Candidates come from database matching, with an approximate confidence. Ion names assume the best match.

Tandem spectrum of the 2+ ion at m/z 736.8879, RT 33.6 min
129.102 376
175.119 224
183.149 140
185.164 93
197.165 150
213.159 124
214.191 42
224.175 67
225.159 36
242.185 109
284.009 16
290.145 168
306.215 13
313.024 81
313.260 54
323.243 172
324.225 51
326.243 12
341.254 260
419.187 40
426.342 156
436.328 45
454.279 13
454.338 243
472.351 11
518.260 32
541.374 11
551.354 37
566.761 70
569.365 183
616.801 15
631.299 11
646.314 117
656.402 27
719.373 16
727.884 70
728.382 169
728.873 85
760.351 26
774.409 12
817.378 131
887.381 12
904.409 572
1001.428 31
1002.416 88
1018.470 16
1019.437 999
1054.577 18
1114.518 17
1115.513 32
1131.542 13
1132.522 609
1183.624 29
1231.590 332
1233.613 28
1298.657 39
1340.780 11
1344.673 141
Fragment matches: 175.119 [y1] | 185.164 [int LV-28] | 213.159 [int LV] | 214.191 [a2] | 224.175 [b2-18] | 225.159 [b2-17] | 242.185 [b2] | 290.145 [y2] | 313.260 [a3] | 323.243 [b3-18] | 324.225 [b3-17] | 326.243 [int LVI] | 341.254 [b3] | 419.187 [y3] | 426.342 [a4] | 436.328 [b4-18] | 454.338 [b4] | 518.260 [y4] | 551.354 [b5-18] | 566.761 [y11^2] | 569.365 [b5] | 646.314 [y6] | 656.402 [b6] | 727.884 [prec-18^2] | 760.351 [y7] | 817.378 [y8] | 887.381 [y9-17] | 904.409 [y9] | 1001.428 [y10-18] | 1002.416 [y10-17] | 1019.437 [y10] | 1054.577 [b11] | 1114.518 [y11-18] | 1132.522 [y11] | 1183.624 [b12] | 1231.590 [y12] | 1298.657 [b13] | 1344.673 [y13]
Leading candidate: KLVIN[Deamidated]SGNGAVEDR
Chance of being right: 99%
Mods: deamidation on N5 | Explained intensity: 82% | Source protein: CD44 antigen (CD44, P16070) | Location: 681-694 | Order taken from the database: G9-A10

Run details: Sampled organism(s): Homo sapiens. Enzyme: trypsin. Fragmentation used: HCD.